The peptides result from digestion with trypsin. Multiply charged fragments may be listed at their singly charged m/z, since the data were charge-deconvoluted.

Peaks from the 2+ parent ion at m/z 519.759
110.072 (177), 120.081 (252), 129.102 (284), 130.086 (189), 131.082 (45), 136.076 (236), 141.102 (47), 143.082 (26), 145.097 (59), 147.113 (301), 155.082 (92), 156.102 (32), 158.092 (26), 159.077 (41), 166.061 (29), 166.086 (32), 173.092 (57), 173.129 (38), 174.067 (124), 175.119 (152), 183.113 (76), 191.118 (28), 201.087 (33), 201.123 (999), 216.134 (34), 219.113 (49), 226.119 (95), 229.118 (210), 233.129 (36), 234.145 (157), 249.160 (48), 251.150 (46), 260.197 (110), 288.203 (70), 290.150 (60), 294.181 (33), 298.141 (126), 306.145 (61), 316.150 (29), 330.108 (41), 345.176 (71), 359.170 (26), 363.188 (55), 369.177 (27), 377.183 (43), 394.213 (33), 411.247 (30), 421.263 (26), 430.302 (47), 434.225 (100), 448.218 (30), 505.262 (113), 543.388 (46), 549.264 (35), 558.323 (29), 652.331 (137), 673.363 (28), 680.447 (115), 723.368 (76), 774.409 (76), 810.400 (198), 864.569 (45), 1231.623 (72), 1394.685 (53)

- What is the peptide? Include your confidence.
  DLSAFAAESK 99%

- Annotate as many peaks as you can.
  immonium F 120.081, y1-H2O+ 129.102, y1-NH3+ 130.086, internal SA-CO 131.082, internal AA 143.082, y1+ 147.113, internal SA 159.077, internal AE-CO 173.092, internal AF-CO 191.118, internal AE 201.087, a2+ 201.123, y2-H2O+ 216.134, internal AF 219.113, b2+ 229.118, y2+ 234.145, internal AFA 290.150, b3-H2O+ 298.141, internal SAF 306.145, b3+ 316.150, y3-H2O+ 345.176, y3+ 363.188, b4-H2O+ 369.177, internal SAFA 377.183, y4+ 434.225, y5+ 505.262, y6+ 652.331, y7+ 723.368, y8+ 810.400

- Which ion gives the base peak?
  The peak at m/z 201.123 is the ion a2+, which here means the first 2 residues (DL), charge 1+, minus CO.

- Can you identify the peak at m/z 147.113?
  The m/z 147.113 peak is y1+, meaning the last residue (K), charge 1+.

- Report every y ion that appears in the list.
  y1, y2, y3, y4, y5, y6, y7 and y8.

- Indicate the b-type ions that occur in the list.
  b2 and b3.